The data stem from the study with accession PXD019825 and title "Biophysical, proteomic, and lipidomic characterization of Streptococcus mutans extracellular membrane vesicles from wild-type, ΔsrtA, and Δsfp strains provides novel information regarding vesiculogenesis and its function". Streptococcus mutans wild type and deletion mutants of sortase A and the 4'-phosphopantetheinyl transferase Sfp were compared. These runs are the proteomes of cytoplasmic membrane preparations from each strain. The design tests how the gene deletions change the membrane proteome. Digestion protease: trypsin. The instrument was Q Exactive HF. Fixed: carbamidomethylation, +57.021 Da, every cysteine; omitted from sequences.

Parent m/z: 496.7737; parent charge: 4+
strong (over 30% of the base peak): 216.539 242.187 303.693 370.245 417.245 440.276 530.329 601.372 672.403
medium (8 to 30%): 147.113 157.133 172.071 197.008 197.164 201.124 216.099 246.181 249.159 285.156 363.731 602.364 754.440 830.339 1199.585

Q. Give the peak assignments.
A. y1+ 147.113 | internal GN 172.071 | internal SL 201.124 | internal SQ 216.099 | b2+ 242.187 | y2+ 246.181 | internal LGN 285.156 | b3+ 370.245 | y4+ 417.245 | y5+ 530.329 | y6+ 601.372 | y7+ 672.403 | b7+ 754.440 | b11+ 1199.585

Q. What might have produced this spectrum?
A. LKQPSSLSQDDIAALGNVK
Confidence: 0.99

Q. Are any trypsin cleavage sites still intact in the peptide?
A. The peptide has 1, after K2.

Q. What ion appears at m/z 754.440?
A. The ion b7+ gives the peak at m/z 754.440; it corresponds to the first 7 residues (LKQPSSL), charge 1+.

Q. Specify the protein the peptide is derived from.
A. Glucosyltransferase-SI (gtfC, P13470), residues 167 to 185.